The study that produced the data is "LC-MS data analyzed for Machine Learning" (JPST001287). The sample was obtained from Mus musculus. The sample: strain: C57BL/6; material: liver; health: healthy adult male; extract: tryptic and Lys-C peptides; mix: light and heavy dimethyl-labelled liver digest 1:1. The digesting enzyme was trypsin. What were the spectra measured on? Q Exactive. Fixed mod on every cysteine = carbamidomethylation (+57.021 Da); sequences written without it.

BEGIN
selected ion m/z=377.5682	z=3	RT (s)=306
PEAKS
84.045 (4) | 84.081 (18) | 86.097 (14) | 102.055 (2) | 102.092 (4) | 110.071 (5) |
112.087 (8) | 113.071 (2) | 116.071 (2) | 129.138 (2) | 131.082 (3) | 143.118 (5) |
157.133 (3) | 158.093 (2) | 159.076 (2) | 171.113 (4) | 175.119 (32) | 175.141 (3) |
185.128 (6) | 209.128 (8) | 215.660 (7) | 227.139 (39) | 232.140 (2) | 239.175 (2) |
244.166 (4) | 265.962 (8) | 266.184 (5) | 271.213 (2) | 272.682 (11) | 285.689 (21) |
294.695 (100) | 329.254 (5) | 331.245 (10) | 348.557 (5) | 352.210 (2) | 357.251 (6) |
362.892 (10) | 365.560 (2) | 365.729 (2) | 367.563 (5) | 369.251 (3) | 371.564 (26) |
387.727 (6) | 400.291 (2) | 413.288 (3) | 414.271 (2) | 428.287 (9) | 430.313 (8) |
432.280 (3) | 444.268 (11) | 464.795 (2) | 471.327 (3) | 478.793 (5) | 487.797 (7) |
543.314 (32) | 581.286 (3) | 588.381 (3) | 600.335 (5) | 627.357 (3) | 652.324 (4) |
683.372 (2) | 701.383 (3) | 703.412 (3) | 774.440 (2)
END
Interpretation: SK[Dimethyl]IADGTVK[Dimethyl]R (0.85) / anything else (0.15)
Modifications: dimethylation on K2 and dimethylation on K9
Elemental formula: C49H91N15O15
Theoretical neutral mass: 1129.6819 Da
Precursor error: +0.8 ppm
Share of listed intensity explained: 75%
Protein match: Estradiol 17 beta-dehydrogenase 5 (Akr1c6, P70694)
Order not fixed by the main ion series: none
Fragment matches:
m/z 294.695: y5++
m/z 227.139: b2-NH3
m/z 543.314: b5
m/z 175.119: y1
m/z 371.564: prec-H2O+++
m/z 285.689: y5-H2O++
m/z 86.097: imm. L/I
m/z 444.268: y8++
m/z 331.245: y2
m/z 428.287: b4
m/z 430.313: y3
m/z 112.087: imm. R-NH3
m/z 215.660: y3++
m/z 357.251: b3
m/z 387.727: y7++
m/z 185.128: internal IA
m/z 266.184: y4++
m/z 600.335: b6
m/z 478.793: b9++
m/z 329.254: a3
m/z 348.557: y9+++
m/z 244.166: b2
m/z 157.133: internal IA-CO
m/z 701.383: b7
m/z 588.381: y5
m/z 131.082: internal GT-CO
m/z 703.412: y6
m/z 413.288: y3-NH3
m/z 158.093: y1-NH3
m/z 683.372: b7-H2O
m/z 774.440: y7
m/z 414.271: internal GTVK[Dimethyl]
m/z 400.291: a4
m/z 352.210: y6++
m/z 159.076: internal GT